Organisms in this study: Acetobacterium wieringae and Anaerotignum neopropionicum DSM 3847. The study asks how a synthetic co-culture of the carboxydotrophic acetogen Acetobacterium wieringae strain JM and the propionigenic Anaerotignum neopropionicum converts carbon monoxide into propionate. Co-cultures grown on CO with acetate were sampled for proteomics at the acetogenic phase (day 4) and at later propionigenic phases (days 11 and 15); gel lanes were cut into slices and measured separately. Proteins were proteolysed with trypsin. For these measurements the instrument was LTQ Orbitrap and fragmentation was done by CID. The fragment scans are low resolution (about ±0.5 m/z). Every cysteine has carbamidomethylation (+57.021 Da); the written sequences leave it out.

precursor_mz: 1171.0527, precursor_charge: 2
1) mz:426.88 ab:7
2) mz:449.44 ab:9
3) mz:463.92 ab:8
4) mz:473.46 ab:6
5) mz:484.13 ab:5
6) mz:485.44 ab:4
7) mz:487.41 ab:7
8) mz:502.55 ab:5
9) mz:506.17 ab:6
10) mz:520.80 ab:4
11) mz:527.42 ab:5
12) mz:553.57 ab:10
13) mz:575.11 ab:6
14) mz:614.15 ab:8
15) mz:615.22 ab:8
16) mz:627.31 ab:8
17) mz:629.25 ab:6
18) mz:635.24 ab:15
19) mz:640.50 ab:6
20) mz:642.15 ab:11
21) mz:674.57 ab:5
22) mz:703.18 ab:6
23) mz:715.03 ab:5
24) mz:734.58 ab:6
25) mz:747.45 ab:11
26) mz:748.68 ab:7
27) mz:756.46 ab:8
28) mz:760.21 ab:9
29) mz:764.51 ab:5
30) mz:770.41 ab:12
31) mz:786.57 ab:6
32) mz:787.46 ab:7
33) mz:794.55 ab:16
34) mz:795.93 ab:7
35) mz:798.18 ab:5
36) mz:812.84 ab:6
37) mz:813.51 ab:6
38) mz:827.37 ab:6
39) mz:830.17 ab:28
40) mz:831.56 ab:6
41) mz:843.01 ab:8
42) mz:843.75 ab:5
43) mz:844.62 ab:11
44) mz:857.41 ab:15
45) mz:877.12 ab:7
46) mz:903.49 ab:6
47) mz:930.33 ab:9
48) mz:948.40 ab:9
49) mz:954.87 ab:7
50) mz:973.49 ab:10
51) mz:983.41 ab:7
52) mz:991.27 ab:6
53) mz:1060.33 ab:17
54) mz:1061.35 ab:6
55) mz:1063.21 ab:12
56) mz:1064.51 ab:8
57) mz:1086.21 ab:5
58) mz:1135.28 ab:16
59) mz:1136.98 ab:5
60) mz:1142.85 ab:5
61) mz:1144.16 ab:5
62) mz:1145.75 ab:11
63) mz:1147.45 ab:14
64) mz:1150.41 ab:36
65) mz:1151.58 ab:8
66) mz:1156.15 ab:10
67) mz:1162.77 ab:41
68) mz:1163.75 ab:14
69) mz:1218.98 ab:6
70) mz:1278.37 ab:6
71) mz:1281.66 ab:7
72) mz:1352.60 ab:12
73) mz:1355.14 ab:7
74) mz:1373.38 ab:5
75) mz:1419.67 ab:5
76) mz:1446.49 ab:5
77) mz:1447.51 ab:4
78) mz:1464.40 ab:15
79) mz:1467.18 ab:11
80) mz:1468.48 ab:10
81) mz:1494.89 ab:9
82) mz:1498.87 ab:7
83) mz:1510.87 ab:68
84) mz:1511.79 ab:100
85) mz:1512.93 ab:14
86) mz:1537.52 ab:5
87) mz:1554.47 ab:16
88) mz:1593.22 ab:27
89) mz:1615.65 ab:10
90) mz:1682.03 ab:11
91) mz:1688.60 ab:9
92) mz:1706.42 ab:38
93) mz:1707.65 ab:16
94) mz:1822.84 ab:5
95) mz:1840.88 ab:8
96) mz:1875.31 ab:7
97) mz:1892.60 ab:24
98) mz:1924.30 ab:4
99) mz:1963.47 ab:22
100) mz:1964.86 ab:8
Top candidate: NLFAVELSDAMSDAEIDAACAK
Conf.: high, 90%
Mods: only the fixed ones
Monoisotopic mass: 2340.0614 Da
Matched intensity: 28%
Bond coverage: 9 of 21
Measured neutral mass: 2340.091 Da
Annotation:
635.24: y6
877.12: y8
930.33: y9-H2O
948.40: y9 or y18^2
1060.33: b10
1061.35: b10 iso1
1063.21: y10
1150.41: y11
1151.58: y11 iso1
1162.77: parent-NH3^2
1278.37: b12
1446.49: b14-H2O
1464.40: b14
1467.18: y14
1537.52: y15-NH3
1554.47: y15
1688.60: b16-H2O
1706.42: b16
1892.60: b18
1963.47: b19